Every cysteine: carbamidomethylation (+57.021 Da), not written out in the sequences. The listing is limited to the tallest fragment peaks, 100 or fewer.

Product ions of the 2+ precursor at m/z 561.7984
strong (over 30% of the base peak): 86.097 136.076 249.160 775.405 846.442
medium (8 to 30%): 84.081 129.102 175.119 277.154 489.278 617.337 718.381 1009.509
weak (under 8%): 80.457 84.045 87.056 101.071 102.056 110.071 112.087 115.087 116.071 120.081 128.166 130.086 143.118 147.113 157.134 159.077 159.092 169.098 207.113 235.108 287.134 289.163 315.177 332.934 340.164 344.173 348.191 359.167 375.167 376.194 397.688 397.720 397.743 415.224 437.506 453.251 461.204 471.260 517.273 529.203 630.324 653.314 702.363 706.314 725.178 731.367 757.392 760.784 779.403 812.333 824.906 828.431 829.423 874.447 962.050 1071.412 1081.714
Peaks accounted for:
mz,ion
175.119,y1
376.194,y4
489.278,y5
617.337,y7
718.381,y8
775.405,y9
846.442,y10
1009.509,y11
277.154,b2
348.191,b3
359.167,y4-NH3
757.392,y9-H2O
828.431,y10-H2O
829.423,y10-NH3
249.160,a2
159.077,int GT
207.113,int YA-CO
235.108,int YA
287.134,int AGTG
86.097,imm L/I
112.087,imm R-NH3
136.076,imm Y
Possible identities:
#1 IYAGTGALGSGR - very strong
Calculated mass: 1121.5829 Da
Matched intensity: 78%
Bond coverage: 8 of 11
Protein match: phosphoinositide 5-phosphatase (A0A5K4F882)
Taxon: Schistosoma mansoni
Observed mass: 1121.582 Da
Residues the ladder does not order: G6-A7, G9-G11

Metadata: Taxonomy: Schistosoma mansoni. The sample: material: esophageal fragment; time: adult, 45 days after mouse infection. Peptides were generated by digestion with trypsin.